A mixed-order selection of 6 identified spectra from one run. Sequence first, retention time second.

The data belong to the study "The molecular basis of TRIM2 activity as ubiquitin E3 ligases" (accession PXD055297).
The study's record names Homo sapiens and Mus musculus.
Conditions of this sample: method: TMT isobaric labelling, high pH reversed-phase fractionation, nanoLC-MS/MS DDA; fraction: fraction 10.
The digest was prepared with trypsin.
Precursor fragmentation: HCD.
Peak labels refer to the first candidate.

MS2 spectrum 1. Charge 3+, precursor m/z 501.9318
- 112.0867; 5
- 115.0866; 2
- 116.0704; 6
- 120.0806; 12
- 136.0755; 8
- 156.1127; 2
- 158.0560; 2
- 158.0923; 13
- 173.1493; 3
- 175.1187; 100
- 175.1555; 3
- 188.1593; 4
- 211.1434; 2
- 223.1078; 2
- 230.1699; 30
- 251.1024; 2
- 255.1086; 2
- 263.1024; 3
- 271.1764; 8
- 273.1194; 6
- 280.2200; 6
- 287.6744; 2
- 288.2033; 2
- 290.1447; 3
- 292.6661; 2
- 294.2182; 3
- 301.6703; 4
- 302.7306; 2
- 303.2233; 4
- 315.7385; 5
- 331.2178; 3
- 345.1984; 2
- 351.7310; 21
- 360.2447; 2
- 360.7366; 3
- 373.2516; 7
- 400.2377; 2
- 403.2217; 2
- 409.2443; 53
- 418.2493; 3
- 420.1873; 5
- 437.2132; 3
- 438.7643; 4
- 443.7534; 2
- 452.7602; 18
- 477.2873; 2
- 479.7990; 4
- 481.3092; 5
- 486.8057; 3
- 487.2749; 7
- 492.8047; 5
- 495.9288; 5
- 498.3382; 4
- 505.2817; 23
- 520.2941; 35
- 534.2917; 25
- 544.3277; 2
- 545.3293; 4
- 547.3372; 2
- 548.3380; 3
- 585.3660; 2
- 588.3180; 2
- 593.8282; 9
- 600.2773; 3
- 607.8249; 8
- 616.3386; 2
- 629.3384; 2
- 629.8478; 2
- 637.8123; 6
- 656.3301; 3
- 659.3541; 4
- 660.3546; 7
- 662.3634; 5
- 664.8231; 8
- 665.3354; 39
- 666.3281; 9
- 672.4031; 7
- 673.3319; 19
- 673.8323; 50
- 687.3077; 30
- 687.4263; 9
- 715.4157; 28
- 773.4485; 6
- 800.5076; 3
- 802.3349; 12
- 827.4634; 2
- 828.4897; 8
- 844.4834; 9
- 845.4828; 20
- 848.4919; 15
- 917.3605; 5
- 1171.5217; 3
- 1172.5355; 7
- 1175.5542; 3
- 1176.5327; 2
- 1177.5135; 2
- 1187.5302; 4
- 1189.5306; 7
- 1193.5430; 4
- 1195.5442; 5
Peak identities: {"y1": 175.1187, "y2": 290.1447, "y3": 437.2132, "y4": 600.2773, "y5": 687.3077, "y6": 802.3349, "y7": 917.3605, "b1++": 294.2182, "b2++": 351.7310, "b3++": 409.2443, "b4++": 452.7602, "b5++": 534.2917, "b6++": 607.8249, "b7++": 665.3354, "y1-NH3": 158.0923, "y2-NH3": 273.1194, "y3-NH3": 420.1873, "b3-H2O++": 400.2377, "b4-H2O++": 443.7534, "b7-H2O++": 656.3301, "parent-H2O+++": 495.9288, "int SY-CO": 223.1078, "int SY": 251.1024, "int FD": 263.1024, "immonium R-NH3": 112.0867, "immonium F": 120.0806, "immonium Y": 136.0755, "whole tag": 230.1699}
Candidates, best first:
- [+229.1629]-K[+229.1629]DDSYFDR	secure
Recorded at 33.5 min

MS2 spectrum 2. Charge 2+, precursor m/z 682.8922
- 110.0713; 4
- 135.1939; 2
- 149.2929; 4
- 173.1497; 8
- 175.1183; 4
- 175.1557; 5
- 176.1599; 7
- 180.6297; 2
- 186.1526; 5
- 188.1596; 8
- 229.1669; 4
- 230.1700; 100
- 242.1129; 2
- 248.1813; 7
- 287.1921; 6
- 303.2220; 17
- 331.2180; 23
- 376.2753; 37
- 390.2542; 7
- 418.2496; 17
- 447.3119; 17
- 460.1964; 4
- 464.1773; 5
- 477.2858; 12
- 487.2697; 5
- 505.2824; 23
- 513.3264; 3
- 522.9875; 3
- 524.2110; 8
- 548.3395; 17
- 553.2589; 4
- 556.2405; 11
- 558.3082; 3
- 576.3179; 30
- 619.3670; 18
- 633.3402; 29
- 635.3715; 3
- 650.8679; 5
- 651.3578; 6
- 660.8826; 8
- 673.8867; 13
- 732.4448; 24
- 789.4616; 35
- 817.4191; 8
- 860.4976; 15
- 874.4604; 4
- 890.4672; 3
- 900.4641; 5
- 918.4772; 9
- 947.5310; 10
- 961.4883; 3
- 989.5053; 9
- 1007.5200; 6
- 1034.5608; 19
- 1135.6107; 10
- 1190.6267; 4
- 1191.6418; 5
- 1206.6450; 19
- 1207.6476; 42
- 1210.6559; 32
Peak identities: {"y1": 376.2753, "y2": 447.3119, "y5": 732.4448, "y6": 789.4616, "y7": 860.4976, "y8": 947.5310, "y9": 1034.5608, "b1": 331.2180, "b2": 418.2496, "b3": 505.2824, "b4": 576.3179, "b5": 633.3402, "b7": 817.4191, "b8": 918.4772, "b9": 989.5053, "b3-H2O": 487.2697, "b4-H2O": 558.3082, "b8-H2O": 900.4641, "a1": 303.2220, "a2": 390.2542, "a3": 477.2858, "parent-H2O++": 673.8867, "int GPS": 242.1129, "whole tag": 230.1700}
Candidates, best first:
- [+229.1629]-TSSAGPSTAK[+229.1629]	secure
Recorded at 19.6 min

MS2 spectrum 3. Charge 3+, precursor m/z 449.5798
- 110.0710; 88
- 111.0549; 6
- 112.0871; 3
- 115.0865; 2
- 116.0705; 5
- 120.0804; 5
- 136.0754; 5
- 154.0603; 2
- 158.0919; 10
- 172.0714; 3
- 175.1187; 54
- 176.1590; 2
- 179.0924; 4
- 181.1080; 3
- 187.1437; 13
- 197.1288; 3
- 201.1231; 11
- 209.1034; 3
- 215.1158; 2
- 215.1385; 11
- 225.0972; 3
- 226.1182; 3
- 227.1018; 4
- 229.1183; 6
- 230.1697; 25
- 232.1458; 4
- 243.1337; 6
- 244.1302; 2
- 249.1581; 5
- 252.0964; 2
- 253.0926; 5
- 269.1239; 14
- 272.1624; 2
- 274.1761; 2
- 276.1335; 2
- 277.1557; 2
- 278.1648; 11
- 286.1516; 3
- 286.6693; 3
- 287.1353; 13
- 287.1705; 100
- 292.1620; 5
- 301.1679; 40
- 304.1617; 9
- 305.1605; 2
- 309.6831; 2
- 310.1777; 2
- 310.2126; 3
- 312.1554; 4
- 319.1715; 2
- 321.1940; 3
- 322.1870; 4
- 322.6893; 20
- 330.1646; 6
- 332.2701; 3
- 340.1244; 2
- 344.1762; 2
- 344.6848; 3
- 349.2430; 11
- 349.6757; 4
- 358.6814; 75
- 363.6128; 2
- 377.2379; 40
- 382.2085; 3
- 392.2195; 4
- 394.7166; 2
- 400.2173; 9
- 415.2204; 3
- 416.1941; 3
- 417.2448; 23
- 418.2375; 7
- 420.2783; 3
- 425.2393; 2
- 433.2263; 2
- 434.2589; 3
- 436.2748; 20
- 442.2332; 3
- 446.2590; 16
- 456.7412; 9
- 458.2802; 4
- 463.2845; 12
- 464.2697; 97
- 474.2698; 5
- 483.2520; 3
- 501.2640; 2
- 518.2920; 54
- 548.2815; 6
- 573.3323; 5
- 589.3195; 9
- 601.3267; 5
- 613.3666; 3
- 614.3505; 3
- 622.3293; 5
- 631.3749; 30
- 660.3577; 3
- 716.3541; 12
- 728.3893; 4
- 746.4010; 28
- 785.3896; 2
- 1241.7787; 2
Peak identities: {"y1": 175.1187, "y2": 304.1617, "y3": 417.2448, "y4": 518.2920, "y5": 631.3749, "y6": 746.4010, "y7++": 442.2332, "b1": 377.2379, "b2": 464.2697, "b3": 601.3267, "b3++": 301.1679, "b4": 716.3541, "b4++": 358.6814, "b5++": 415.2204, "y1-NH3": 158.0919, "y2-H2O": 286.1516, "y2-NH3": 287.1353, "y3-NH3": 400.2173, "y4-NH3": 501.2640, "y5-H2O": 613.3666, "y5-NH3": 614.3505, "y6-H2O": 728.3893, "y7-H2O++": 433.2263, "b2-H2O": 446.2590, "b3-H2O++": 292.1620, "b4-H2O++": 349.6757, "b6-H2O++": 456.7412, "a1": 349.2430, "a2": 436.2748, "a3": 573.3323, "int LT-CO": 187.1437, "int LT-H2O": 197.1288, "int DL-CO": 201.1231, "int LT": 215.1385, "int SH": 225.0972, "int DL": 229.1183, "int LE": 243.1337, "int HD": 253.0926, "int DLT-H2O": 312.1554, "int DLT": 330.1646, "int SHD": 340.1244, "immonium H": 110.0710, "immonium R-NH3": 112.0871, "immonium F": 120.0804, "whole tag": 230.1697}
Candidates, best first:
- [+229.1629]-FSHDLTLER	secure
Recorded at 44.5 min

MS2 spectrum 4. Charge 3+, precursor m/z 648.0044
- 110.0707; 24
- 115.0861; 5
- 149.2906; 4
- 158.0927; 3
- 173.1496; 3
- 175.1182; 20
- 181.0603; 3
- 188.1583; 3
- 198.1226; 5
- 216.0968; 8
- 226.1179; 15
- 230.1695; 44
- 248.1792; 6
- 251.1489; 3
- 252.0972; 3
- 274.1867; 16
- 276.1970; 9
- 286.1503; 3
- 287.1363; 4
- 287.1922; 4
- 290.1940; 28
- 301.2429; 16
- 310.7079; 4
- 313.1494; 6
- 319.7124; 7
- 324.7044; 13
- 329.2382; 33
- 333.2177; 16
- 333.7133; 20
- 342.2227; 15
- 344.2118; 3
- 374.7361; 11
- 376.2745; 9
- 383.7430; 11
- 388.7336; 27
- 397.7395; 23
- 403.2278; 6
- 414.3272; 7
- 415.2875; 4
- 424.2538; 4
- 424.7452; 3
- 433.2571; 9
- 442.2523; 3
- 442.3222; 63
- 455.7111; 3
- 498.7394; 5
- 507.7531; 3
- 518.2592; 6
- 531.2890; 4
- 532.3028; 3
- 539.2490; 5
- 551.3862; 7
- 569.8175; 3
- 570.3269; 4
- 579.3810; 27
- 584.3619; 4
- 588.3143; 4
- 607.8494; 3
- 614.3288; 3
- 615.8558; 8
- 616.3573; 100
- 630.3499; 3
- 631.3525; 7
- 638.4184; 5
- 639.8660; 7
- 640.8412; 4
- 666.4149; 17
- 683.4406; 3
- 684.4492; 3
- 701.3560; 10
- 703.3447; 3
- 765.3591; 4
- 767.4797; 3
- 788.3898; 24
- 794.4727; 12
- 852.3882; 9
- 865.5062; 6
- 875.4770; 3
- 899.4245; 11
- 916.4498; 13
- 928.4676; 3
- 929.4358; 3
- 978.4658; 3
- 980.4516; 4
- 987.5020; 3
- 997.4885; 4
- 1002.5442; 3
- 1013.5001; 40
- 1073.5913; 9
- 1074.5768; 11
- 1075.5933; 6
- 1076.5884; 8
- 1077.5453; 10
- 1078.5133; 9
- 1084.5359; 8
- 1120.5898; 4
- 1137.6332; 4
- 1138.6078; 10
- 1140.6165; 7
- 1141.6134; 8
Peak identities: {"y1": 175.1182, "y2": 274.1867, "y3": 403.2278, "y4": 531.2890, "y6": 765.3591, "y7": 852.3882, "y8": 980.4516, "y9++": 539.2490, "b1": 329.2382, "b2": 442.3222, "b3": 579.3810, "b3++": 290.1940, "b4": 666.4149, "b4++": 333.7133, "b5": 794.4727, "b5++": 397.7395, "b6": 865.5062, "b6++": 433.2571, "y1-NH3": 158.0927, "y5-CH4SO": 614.3288, "y6-CH4SO": 701.3560, "y7-CH4SO": 788.3898, "y8-CH4SO": 916.4498, "y9-CH4SO": 1013.5001, "y10-CH4SO": 1084.5359, "b4-H2O++": 324.7044, "b5-H2O++": 388.7336, "b6-H2O++": 424.2538, "b6-NH3++": 424.7452, "b8-NH3": 1073.5913, "a1": 301.2429, "a2": 414.3272, "a3": 551.3862, "a4": 638.4184, "int PQ-CO": 198.1226, "int SQ": 216.0968, "int PQ": 226.1179, "int LH": 251.1489, "int SQA": 287.1363, "int PQS": 313.1494, "immonium H": 110.0707, "whole tag": 230.1695}
Candidates, best first:
- [+229.1629]-VLHSQAPQSSM[+15.9949]QEVR	secure
Recorded at 22.3 min

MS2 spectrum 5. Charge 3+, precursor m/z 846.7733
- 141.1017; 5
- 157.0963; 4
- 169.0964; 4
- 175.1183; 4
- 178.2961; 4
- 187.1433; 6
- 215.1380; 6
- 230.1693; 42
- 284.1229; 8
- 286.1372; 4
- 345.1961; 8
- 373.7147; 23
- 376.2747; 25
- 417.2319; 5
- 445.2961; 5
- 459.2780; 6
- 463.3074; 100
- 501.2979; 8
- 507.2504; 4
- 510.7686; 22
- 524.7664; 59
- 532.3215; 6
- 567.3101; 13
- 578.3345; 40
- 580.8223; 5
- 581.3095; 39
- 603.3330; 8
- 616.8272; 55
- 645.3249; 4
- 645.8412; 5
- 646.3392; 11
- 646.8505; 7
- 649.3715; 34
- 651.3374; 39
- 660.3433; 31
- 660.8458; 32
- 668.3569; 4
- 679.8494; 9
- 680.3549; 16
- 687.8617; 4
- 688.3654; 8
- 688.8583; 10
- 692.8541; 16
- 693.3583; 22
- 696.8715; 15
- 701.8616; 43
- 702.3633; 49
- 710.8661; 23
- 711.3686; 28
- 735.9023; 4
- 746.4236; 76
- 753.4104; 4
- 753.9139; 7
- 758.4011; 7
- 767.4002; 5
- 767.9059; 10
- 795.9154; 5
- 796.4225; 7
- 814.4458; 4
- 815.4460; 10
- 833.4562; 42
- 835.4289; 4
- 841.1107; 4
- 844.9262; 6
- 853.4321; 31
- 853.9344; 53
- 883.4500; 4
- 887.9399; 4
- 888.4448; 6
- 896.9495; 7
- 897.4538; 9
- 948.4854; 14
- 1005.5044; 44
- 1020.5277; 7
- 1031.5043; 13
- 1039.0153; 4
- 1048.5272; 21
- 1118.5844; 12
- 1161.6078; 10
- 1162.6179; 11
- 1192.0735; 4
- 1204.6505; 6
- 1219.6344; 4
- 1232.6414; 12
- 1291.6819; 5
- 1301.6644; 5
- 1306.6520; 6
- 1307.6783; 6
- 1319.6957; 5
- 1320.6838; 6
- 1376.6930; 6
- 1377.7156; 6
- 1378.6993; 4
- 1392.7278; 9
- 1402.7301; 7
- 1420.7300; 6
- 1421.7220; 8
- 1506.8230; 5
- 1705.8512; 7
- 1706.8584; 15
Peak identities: {"y1": 376.2747, "y2": 463.3074, "y3": 578.3345, "y4": 649.3715, "y5": 746.4236, "y5++": 373.7147, "y6": 833.4562, "y6++": 417.2319, "y7": 948.4854, "y8": 1005.5044, "y9": 1118.5844, "y10": 1219.6344, "y12": 1377.7156, "y15": 1706.8584, "y15++": 853.9344, "b1": 345.1961, "b2": 501.2979, "b7": 1048.5272, "b7++": 524.7664, "b8": 1161.6078, "b8++": 581.3095, "b9": 1232.6414, "b9++": 616.8272, "b10++": 660.3433, "b11": 1420.7300, "b11++": 710.8661, "b13++": 795.9154, "b14": 1705.8512, "b14++": 853.4321, "b15++": 896.9495, "y2-H2O": 445.2961, "y6-H2O": 815.4460, "y11-NH3++": 645.3249, "y12-H2O++": 680.3549, "b4-NH3": 668.3569, "b5-H2O": 814.4458, "b7-NH3": 1031.5043, "b10-H2O": 1301.6644, "b10-H2O++": 651.3374, "b11-H2O++": 701.8616, "b12-H2O++": 758.4011, "b14-NH3++": 844.9262, "b15-H2O++": 887.9399, "a7": 1020.5277, "a9": 1204.6505, "a11": 1392.7278, "int PA-CO": 141.1017, "int PA": 169.0964, "int TL-CO": 187.1433, "int TL": 215.1380, "int PAD": 284.1229, "int LGD": 286.1372, "whole tag": 230.1693, "b10++ isotope": 660.8458, "b11-H2O++ isotope": 702.3633, "b11++ isotope": 711.3686, "b13++ isotope": 796.4225, "b15-H2O++ isotope": 888.4448, "b15++ isotope": 897.4538, "b8 isotope": 1162.6179, "b11 isotope": 1421.7220}
Candidates, best first:
- [+229.1629]-DRPSFSEIASTLGDSPADSK[+229.1629]	secure
Recorded at 67.5 min

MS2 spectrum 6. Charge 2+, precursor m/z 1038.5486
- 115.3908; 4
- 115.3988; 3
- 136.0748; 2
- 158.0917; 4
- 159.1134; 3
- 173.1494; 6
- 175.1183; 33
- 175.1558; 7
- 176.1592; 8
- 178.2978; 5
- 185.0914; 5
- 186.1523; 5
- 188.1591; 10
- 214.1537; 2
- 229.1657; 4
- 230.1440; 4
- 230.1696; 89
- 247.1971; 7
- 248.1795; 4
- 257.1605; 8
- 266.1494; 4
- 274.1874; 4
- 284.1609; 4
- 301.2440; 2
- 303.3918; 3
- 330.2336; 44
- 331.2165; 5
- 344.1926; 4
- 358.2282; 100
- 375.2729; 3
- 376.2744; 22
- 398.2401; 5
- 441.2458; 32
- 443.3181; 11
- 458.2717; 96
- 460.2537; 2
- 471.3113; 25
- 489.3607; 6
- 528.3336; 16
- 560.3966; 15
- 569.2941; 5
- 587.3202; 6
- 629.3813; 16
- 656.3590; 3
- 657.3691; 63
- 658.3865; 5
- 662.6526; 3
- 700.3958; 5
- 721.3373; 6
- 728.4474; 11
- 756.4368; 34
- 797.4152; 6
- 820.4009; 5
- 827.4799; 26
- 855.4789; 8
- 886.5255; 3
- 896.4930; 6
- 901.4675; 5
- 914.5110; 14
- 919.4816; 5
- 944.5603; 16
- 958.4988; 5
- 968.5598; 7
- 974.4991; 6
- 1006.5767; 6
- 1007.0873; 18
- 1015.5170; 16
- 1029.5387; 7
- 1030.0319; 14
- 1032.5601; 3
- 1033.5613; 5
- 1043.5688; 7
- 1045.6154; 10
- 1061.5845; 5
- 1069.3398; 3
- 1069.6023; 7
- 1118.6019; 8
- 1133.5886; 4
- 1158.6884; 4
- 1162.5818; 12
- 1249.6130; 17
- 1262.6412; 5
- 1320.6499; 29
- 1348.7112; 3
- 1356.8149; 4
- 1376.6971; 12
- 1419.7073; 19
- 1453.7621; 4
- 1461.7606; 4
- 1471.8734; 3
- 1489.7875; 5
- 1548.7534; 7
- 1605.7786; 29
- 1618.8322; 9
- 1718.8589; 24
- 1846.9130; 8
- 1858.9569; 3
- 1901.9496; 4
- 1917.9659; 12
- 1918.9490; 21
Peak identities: {"y1": 175.1183, "y2": 274.1874, "y4": 458.2717, "y5": 587.3202, "y6": 700.3958, "y8": 901.4675, "y9": 958.4988, "y10": 1015.5170, "y11": 1162.5818, "y12": 1249.6130, "y13": 1320.6499, "y14": 1419.7073, "y15": 1548.7534, "y16": 1605.7786, "y17": 1718.8589, "b1": 358.2282, "b2": 471.3113, "b3": 528.3336, "b4": 657.3691, "b5": 756.4368, "b6": 827.4799, "b7": 914.5110, "b8": 1061.5845, "b9": 1118.6019, "b11": 1262.6412, "b12": 1376.6971, "b13": 1489.7875, "b14": 1618.8322, "b17": 1901.9496, "y1-NH3": 158.0917, "y2-NH3": 257.1605, "y3-NH3": 344.1926, "y4-NH3": 441.2458, "y5-H2O": 569.2941, "y7-NH3": 797.4152, "b7-H2O": 896.4930, "b8-H2O": 1043.5688, "a1": 330.2336, "a2": 443.3181, "a4": 629.3813, "a5": 728.4474, "parent-H2O++": 1029.5387, "parent-NH3++": 1030.0319, "int PS": 185.0914, "int PSV-H2O": 266.1494, "int PSV": 284.1609, "whole tag": 230.1696}
Candidates, best first:
- [+229.1629]-QLGEVASFGGSNIEPSVR	secure
Recorded at 65.2 min